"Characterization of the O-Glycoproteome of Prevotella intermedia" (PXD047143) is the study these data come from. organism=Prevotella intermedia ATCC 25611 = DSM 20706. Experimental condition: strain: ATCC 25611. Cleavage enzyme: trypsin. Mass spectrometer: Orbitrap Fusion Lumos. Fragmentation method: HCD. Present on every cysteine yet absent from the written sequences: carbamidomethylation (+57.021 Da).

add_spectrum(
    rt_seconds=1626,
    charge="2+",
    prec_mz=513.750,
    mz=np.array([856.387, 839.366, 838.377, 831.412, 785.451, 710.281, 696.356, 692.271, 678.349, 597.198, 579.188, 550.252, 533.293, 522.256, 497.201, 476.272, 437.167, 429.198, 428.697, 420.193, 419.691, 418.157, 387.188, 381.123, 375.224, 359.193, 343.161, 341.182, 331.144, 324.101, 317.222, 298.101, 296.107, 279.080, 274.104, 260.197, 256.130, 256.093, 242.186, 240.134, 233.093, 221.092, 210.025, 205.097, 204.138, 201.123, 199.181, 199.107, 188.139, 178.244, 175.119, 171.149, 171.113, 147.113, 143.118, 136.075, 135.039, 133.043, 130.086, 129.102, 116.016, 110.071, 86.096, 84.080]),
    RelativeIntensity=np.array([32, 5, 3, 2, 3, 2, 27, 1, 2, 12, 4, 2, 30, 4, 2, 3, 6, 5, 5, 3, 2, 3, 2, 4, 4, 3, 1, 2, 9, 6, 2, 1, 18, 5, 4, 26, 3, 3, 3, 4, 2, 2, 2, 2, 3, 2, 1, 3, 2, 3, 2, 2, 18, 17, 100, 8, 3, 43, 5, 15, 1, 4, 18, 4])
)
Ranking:
1. GICYGTDIK | 0.99
PTMs: only the fixed ones; Calculated monoisotopic mass: 1025.4852 Da; Matched intensity: 83%; Precursor neutral mass: 1025.485 Da
Marked peaks: Imm-K-NH3 84.08 | Imm-L/I 86.10 | y1-H2O 129.10 | y1-NH3 130.09 | Imm-C(cam) 133.04 | Imm-Y 136.08 | a2 143.12 | y1 147.11 | b2 171.11 | internal YG 221.09 | y2-H2O 242.19 | internal GTD-H2O 256.09 | y2 260.20 | internal GTD 274.10 | internal CY-CO 296.11 | internal CY 324.10 | b3 331.14 | y3 375.22 | internal CYG 381.12 | internal GTDI 387.19 | y7-H2O++ 419.69 | y7++ 428.70 | y7++ 13C 429.20 | internal YGTD 437.17 | y4 476.27 | y5 533.29 | y6-H2O 678.35 | y6 696.36 | y7-H2O 838.38 | y7-NH3 839.37 | y7 856.39